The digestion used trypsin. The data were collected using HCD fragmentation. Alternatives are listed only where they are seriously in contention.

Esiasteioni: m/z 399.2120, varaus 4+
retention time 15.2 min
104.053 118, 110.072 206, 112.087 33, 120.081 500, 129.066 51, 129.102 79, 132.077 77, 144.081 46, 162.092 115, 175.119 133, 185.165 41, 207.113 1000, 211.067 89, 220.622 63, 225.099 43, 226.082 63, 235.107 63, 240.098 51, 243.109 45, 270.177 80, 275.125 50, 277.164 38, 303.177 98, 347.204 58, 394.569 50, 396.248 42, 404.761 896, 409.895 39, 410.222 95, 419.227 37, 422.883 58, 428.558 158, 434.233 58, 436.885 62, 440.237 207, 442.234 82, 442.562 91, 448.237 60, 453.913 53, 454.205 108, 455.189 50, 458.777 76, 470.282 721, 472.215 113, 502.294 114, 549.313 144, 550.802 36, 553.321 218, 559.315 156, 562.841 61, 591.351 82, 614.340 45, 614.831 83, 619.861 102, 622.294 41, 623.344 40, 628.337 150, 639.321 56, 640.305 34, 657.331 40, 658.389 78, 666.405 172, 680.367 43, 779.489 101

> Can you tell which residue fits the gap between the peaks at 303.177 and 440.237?
It works out to 137.060, which fits histidine (H) (residue mass 137.059).

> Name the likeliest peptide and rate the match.
SFNQNSHLIIHQR
How sure: high

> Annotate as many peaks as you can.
{"110.072": "H immonium", "112.087": "R-NH3 immonium", "120.081": "F immonium", "175.119": "y1", "207.113": "a2", "220.622": "y3^2+", "225.099": "internal-SH", "235.107": "b2", "243.109": "internal-NQ", "277.164": "y4^2+", "303.177": "y2", "440.237": "y3", "453.913": "y11^3+", "458.777": "y7^2+", "502.294": "y8^2+", "550.802": "y9-NH3^2+", "553.321": "y4", "559.315": "y9^2+", "614.340": "y10-H2O^2+", "614.831": "y10-NH3^2+", "623.344": "y10^2+", "666.405": "y5", "680.367": "y11^2+", "779.489": "y6"}

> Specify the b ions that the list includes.
b2.

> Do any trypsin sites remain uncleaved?
No missed sites.

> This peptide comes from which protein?
Zinc finger protein with KRAB and SCAN domains 7 (ZKSCAN7, Q9P0L1), residues 643 to 655.